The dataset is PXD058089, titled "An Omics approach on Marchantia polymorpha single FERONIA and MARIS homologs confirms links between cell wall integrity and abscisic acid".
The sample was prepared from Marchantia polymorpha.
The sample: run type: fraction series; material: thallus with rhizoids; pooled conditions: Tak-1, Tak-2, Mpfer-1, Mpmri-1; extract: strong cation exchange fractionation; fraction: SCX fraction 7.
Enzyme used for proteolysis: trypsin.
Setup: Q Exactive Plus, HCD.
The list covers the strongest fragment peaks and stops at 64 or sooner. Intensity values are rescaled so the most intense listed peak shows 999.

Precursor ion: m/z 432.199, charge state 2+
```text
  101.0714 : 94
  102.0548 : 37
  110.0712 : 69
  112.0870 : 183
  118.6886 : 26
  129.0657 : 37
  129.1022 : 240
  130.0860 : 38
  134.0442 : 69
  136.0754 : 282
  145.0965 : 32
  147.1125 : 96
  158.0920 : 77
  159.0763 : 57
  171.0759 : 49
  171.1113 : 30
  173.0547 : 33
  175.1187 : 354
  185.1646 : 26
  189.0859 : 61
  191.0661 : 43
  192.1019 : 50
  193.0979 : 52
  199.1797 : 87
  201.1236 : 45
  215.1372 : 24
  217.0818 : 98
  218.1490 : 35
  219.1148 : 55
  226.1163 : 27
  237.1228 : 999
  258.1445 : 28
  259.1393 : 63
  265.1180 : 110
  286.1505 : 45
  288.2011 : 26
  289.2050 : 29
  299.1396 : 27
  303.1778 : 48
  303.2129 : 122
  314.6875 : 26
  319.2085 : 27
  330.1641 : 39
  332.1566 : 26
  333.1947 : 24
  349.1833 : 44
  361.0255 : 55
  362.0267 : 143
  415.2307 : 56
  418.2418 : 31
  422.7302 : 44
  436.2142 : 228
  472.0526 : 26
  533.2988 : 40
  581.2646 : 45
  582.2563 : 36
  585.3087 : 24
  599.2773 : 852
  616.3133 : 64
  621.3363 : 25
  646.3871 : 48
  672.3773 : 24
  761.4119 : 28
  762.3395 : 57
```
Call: TYYSSSR (secure)
Formula: C37H54N10O14; Matched intensity: 56%; Neutral mass: 862.383 Da
Annotation: Imm-R-NH3 = 112.09, Imm-Y = 136.08, y1-NH3+ = 158.09, y1+ = 175.12, a2+ = 237.12, b2+ = 265.12, y3-NH3+ = 332.16, y3+ = 349.18, y4+ = 436.21, y5-H2O+ = 581.26, y5-NH3+ = 582.26, y5+ = 599.28, y6+ = 762.34